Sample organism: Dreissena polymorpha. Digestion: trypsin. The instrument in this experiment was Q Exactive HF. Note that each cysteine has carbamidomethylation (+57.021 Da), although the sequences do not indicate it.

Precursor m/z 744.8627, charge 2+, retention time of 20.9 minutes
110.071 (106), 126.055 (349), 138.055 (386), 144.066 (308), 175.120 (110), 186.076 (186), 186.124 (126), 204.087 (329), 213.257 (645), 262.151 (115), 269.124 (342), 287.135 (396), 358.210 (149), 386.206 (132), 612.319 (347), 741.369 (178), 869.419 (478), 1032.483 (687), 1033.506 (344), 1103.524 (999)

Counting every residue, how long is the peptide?
Peptide length = 13 residues.

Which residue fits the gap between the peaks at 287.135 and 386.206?
With a residue mass of 99.068, valine (V) matches the gap of 99.071.

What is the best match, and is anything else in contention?
ATNVAYQEHNVSR - high, 99%

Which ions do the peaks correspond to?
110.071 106 imm(H)
126.055 349 unknown
138.055 386 unknown
144.066 308 unknown
175.120 110 y1
186.076 186 unknown
186.124 126 unknown
204.087 329 unknown
213.257 645 unknown
262.151 115 y2
269.124 342 b3-H2O
287.135 396 b3
358.210 149 a4
386.206 132 b4
612.319 347 y5
741.369 178 y6
869.419 478 y7
1032.483 687 y8
1033.506 344 unknown
1103.524 999 y9

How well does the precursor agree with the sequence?
Calculation gives m/z 744.8631, hence an error of -0.6 ppm.

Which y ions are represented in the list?
y1, y2, y5, y6, y7, y8 and y9.

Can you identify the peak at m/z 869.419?
It is y7 at m/z 869.419: the last 7 residues (QEHNVSR), charge 1+.

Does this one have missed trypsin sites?
No site was missed.